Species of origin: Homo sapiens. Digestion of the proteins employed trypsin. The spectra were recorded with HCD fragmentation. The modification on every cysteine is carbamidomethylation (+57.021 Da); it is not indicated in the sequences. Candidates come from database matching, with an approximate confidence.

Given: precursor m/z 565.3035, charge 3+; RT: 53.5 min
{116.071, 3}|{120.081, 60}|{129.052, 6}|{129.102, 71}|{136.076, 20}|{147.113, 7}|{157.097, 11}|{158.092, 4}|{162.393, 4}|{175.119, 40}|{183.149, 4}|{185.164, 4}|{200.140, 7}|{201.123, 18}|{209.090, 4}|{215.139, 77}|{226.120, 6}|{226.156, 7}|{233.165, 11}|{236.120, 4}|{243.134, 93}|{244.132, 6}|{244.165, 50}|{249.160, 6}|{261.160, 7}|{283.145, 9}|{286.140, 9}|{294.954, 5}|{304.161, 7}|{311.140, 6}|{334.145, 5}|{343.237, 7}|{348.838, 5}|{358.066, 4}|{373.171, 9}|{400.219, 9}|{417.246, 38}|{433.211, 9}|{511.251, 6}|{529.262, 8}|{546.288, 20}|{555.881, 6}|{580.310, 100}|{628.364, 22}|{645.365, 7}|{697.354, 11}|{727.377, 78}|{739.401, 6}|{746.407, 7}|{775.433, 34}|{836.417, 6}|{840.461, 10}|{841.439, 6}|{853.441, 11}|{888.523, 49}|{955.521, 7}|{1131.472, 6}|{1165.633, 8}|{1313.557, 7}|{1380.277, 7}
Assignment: GVDKEPLNLFYIER picked at isotope +1
Probability correct: 90%
Elemental formula: C78H121N19O23
Explained intensity: 65%
Protein's organism: Homo sapiens
Observed mass: 1692.889 Da (M+1 peak)
Residues whose order the peaks leave open: G1-V2, D3-K4, P6-L7
Fragment matches:
m/z 175.12: y1
m/z 304.16: y2
m/z 417.25: y3
m/z 580.31: y4
m/z 727.38: y5
m/z 840.46: y6
m/z 157.10: b2
m/z 400.22: b4
m/z 529.26: b5
m/z 739.40: b7
m/z 853.44: b8
m/z 158.09: y1-17
m/z 511.25: b5-18
m/z 836.42: b8-17
m/z 129.10: a2
m/z 244.13: a3
m/z 215.14: int. IE-28
m/z 233.17: int. LF-28
m/z 243.13: int. IE
m/z 261.16: int. LF
m/z 283.15: int. FY-28
m/z 311.14: int. FY
m/z 373.17: int. DKE
m/z 120.08: imm(F)
m/z 136.08: imm(Y)